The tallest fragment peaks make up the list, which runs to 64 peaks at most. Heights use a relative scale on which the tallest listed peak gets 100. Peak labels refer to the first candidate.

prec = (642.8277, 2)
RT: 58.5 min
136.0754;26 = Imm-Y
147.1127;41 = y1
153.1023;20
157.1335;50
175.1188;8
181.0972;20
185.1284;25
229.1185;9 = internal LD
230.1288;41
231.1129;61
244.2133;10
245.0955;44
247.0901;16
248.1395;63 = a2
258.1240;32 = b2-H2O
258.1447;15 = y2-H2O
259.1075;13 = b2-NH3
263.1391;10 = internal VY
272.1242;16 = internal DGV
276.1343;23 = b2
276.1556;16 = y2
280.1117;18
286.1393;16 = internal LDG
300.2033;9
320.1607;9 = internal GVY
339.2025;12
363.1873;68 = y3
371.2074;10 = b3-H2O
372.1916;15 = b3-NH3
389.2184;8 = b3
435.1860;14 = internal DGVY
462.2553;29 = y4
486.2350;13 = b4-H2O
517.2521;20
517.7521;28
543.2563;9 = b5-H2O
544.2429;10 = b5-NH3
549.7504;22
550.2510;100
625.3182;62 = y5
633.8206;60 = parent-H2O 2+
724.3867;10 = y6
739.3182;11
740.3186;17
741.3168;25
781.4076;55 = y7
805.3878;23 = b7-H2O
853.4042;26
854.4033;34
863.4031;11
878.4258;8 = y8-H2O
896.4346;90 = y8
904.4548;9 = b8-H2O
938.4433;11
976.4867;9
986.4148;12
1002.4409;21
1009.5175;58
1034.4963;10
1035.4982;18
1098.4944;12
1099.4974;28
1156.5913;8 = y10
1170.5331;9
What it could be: {"QFLDGVYVSEK": "99%"}
PTMs: none; Calculated mass: 1283.6398 Da; Precursor error: +0.8 ppm; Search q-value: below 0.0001; Neutral mass: 1283.641 Da; Residues whose order the peaks leave open: none

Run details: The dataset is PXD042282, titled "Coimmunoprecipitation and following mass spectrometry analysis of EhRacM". The material is from Entamoeba histolytica HM-1:IMSS. Experimental condition: strain: HM-1:IMSS; material: trophozoites; genotype: empty vector (pEhEx-HA mock); treatment: DSP crosslinking; medium: BIS medium; extract: anti-HA co-immunoprecipitation eluate. Cleaved with trypsin. The instrument was Orbitrap Fusion Lumos.